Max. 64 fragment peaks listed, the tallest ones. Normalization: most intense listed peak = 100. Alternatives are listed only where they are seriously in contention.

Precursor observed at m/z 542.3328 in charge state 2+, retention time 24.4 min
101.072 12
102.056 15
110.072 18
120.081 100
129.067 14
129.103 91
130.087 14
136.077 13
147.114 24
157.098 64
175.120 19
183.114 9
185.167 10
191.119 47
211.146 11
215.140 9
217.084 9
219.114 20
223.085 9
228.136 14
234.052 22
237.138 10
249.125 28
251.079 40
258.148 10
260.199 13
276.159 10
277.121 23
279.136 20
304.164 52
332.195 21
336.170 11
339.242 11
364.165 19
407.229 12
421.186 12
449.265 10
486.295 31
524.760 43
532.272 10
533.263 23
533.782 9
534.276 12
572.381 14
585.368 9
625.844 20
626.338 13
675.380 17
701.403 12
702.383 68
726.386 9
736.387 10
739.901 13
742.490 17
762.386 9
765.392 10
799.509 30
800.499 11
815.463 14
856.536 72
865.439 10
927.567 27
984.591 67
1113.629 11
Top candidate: VGAGGGLNVVLK, near certain
Calculated monoisotopic mass: 1082.6448 Da
Precursor error: +5.8 ppm
Share of listed intensity explained: 32%
Backbone bonds with an ion: 9 of 11
Observed mass: 1082.651 Da
Peptide ends: one end was not made by the enzyme
Labelled peaks:
ion	m/z
a2	129.103
y9	856.536
y11	984.591
b2	157.098
y8	799.509
y10	927.567
y1	147.114
y7	742.490
b3	228.136
y1-NH3	130.087
y5	572.381
b8	626.338
y2	260.199

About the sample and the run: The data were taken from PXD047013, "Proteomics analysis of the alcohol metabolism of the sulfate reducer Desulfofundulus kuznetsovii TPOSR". Sampled organism(s): Desulfofundulus sp. TPOSR. Recorded for this sample: strain: TPOSR (DSM 110707); genome: GCF_011393055.1; material: cells; treatment: methanol (20 mM) as electron donor; time: mid-exponential phase. Proteins were digested with trypsin. The mass spectrometer used was Orbitrap Exploris 480, with HCD as the fragmentation method.